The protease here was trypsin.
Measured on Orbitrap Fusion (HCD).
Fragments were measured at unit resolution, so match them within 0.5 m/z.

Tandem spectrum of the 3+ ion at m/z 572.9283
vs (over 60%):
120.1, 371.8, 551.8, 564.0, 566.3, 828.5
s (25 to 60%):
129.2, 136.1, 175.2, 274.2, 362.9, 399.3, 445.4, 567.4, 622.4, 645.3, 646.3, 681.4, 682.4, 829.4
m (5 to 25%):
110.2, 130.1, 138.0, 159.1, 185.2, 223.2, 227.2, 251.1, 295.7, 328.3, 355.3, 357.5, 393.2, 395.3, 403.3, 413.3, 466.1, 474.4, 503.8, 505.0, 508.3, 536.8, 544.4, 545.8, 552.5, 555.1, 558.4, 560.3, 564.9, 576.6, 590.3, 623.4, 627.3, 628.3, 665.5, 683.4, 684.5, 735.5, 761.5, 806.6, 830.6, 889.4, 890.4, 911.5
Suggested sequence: SGLHYSPM(ox)FDYEVR (confidence 99%)
Formula: C77H109N19O24S
Precursor error: +1.0 ppm
Intensity explained: 52%
Cleavages seen: 10 of 13
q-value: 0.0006
Precursor neutral mass: 1715.763 Da
Assigned peaks:
  110.2 imm. H
  120.1 imm. F
  136.1 imm. Y
  175.2 y1
  274.2 y2
  362.9 b7-H2O²⁺
  371.8 b7²⁺
  395.3 b4
  403.3 y3
  445.4 b8²⁺
  536.8 y8²⁺
  558.4 b5
  566.3 y4
  567.4 y4 13C
  576.6 b10²⁺
  627.3 b6-H2O
  645.3 b6
  646.3 b6 13C
  681.4 y5
  682.4 y5 13C
  828.5 y6
  829.4 y6 13C
  889.4 b8
  890.4 b8 13C